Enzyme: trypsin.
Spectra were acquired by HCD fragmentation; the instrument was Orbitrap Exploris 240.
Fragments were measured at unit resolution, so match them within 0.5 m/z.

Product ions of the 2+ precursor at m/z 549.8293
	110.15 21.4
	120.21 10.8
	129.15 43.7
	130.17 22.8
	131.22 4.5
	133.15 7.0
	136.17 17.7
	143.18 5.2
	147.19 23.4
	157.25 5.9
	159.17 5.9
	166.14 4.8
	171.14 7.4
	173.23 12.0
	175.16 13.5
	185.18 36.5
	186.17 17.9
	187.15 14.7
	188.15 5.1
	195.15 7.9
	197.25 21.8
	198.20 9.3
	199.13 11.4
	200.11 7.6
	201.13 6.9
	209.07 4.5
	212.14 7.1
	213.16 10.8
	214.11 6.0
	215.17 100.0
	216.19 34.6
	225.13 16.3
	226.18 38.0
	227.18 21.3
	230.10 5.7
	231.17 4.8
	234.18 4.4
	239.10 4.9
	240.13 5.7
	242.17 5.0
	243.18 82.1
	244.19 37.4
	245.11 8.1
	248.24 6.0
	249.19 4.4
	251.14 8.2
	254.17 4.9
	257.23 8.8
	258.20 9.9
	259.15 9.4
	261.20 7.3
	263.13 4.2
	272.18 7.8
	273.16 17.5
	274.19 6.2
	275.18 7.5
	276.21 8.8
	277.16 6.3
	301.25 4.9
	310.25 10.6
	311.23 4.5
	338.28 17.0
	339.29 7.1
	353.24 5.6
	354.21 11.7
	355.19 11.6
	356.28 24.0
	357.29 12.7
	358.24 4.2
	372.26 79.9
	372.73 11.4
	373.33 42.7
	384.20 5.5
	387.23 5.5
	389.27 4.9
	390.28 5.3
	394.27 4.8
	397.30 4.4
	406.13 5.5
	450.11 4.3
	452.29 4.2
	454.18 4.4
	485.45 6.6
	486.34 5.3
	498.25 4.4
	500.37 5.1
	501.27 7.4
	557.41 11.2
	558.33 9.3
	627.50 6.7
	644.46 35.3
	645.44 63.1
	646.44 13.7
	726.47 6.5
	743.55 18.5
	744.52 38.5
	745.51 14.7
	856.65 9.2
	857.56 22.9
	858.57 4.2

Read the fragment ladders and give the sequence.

Converting the precursor at m/z 549.8293 (2+) to neutral mass gives 1097.644 Da.

y ladder from the C-terminus, baseline water + proton = 19.018:
y1 147.19: +128.17 = K/Q
y2 275.18: +127.99 = K/Q
y3 372.26: +97.08 = P
y4 500.37: +128.11 = K/Q
y5 557.41: +57.04 = G
y6 644.46: +87.05 = S
y7 743.55: +99.09 = V
y8 856.65: +113.10 = L/I
From the final y ion to the whole peptide (MH+): 242.00 = a mass that would fit E + L/I, or K/Q + N

Take a proton (1.007) as the start and read the b series from the N-terminus:
b2 243.18: +242.17 = a mass that would fit E + L/I, or K/Q + N
b3 356.28: +113.10 = L/I

That gives [242.17]LVSG(K/Q)P(K/Q)(K/Q); these steps do not settle the rest. Read L as L or I.

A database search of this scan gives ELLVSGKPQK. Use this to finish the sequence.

The gap of 242.17 is EL, calculated 242.127.
Calculated mass 1097.644 Da; observed 1097.644 Da.

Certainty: 99%
Peak assignments: 129.15 = y1-H2O | 147.19 = y1 | 215.17 = a2 | 225.13 = b2-H2O | 243.18 = b2 | 257.23 = y2-H2O | 258.20 = y2-NH3 | 275.18 = y2 | 338.28 = b3-H2O | 354.21 = y3-H2O | 356.28 = b3 | 372.26 = y3 | 500.37 = y4 | 557.41 = y5 | 644.46 = y6 | 726.47 = y7-NH3 | 743.55 = y7 | 856.65 = y8